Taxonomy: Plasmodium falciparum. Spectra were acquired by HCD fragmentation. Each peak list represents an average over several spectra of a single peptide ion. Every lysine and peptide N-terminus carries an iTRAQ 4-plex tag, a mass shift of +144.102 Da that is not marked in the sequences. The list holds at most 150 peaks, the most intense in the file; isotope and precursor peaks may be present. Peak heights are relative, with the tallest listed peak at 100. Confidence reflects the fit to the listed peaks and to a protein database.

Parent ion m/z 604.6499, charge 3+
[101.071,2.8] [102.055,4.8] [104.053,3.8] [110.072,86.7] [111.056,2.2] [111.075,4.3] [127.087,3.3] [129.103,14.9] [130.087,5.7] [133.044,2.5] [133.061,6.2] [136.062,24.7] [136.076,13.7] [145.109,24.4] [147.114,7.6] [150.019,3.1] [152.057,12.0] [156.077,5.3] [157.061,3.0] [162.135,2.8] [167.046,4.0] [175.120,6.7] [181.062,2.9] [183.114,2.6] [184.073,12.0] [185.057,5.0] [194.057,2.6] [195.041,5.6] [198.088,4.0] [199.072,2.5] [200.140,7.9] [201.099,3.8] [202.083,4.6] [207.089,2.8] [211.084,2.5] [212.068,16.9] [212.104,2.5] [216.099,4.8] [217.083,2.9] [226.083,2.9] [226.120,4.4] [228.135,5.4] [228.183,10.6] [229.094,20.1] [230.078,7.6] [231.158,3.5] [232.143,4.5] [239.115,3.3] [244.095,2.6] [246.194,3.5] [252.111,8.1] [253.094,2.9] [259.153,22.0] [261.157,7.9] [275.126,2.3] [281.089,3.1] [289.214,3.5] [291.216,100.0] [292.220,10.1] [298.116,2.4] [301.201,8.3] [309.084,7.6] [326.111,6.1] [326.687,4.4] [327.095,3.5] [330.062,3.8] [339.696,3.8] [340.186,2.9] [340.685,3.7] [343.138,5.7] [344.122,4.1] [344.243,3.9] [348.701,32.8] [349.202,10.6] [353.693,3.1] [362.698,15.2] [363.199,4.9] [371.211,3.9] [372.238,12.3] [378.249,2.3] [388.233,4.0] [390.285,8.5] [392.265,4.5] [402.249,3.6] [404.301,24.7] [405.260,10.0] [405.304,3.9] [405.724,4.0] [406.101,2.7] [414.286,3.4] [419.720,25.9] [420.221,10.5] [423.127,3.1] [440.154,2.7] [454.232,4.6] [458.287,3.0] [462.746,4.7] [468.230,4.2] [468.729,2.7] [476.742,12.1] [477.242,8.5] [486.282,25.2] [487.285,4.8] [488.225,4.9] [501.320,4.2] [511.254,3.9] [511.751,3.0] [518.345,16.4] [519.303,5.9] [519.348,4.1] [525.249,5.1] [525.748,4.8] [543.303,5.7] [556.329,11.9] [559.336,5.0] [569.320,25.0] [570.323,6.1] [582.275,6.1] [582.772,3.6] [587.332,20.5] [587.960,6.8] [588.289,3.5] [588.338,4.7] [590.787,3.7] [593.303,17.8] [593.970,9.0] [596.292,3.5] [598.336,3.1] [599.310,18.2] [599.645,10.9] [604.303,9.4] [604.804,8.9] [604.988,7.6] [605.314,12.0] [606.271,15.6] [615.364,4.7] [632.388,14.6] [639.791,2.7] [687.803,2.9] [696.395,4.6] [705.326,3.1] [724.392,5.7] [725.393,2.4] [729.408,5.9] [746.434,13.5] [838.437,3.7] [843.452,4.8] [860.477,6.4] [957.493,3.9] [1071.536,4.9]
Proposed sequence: NINTHNNNNNNIK (confident)
PTMs: only the fixed ones | Molecular formula: C68[13C]6H122N26[15N]2O25 | Monoisotopic mass: 1810.9278 Da | Matched intensity: 54% | Bonds covered: 12 of 12
Explained peaks:
291.216: y1 +K
404.301: y2 +I
518.345: y3 +N
632.388: y4 +N
746.434: y5 +N
860.477: y6 +N
259.153: b1 +N
372.238: b2 +I
486.282: b3 +N
587.332: b4 +T
724.392: b5 +H
362.698: b5++
838.437: b6 +N
419.720: b6++
476.742: b7++ +N
590.787: b9++ +NN
501.320: y3-NH3
615.364: y4-NH3
729.408: y5-NH3
843.452: y6-NH3
957.493: y7-NH3
1071.536: y8-NH3
569.320: b4-H2O
353.693: b5-H2O++
468.230: b7-NH3++
525.249: b8-NH3++
582.275: b9-NH3++
231.158: a1
344.243: a2
458.287: a3
559.336: a4
696.395: a5
198.088: int NT-H2O
200.140: int IN-CO
201.099: int NN-CO
216.099: int NT
228.135: int IN
229.094: int NN
239.115: int TH
252.111: int HN
343.138: int NNN
110.072: immonium H
145.109: cleaved tag
111.075: immonium H isotope
292.220: y1 isotope
363.199: b5++ isotope
405.304: y2 isotope
420.221: b6++ isotope
468.729: b7-NH3++ isotope
477.242: b7++ isotope
487.285: b3 isotope
519.348: y3 isotope
525.748: b8-NH3++ isotope
570.323: b4-H2O isotope
582.772: b9-NH3++ isotope
588.338: b4 isotope
725.393: b5 isotope